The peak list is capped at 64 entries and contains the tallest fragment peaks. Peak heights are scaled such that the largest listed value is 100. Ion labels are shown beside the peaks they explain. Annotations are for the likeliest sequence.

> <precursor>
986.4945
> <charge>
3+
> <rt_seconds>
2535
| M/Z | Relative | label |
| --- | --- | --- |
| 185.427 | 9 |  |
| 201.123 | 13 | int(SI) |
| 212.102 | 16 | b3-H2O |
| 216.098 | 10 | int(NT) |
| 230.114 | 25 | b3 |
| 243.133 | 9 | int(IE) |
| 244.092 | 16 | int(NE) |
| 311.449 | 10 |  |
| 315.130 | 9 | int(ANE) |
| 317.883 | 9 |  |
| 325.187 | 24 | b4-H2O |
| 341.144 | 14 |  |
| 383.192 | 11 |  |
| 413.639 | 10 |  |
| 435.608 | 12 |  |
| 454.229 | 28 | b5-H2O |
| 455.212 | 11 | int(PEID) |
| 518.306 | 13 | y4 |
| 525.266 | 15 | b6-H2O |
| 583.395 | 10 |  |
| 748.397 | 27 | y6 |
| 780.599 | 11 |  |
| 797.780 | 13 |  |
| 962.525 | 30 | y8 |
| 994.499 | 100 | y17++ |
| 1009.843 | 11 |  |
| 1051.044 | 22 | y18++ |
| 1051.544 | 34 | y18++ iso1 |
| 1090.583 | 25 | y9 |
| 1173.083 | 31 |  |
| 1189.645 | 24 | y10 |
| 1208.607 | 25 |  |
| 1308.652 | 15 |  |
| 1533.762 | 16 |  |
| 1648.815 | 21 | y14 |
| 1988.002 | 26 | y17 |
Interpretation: AASIEAANELPEIDENTVQTLTESQRK (confidence 90%)
Modified residues: none; Chemical formula: C123H205N35O49; Theoretical neutral mass: 2956.4625 Da; Error: -0.3 ppm; Cleavages seen: 9 of 26; Protein match: Mitochondrial import receptor subunit-like protein (CTHT_0062880, G0SE88); Location: 102-128; Measured neutral mass: 2956.462 Da

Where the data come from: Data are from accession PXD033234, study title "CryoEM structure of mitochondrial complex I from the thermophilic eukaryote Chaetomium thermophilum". The biological source of the sample is Thermochaetoides thermophila. Sample details: material: purified mitochondrial complex I. Digestion protease: trypsin. Instrument: Orbitrap Fusion Lumos, HCD.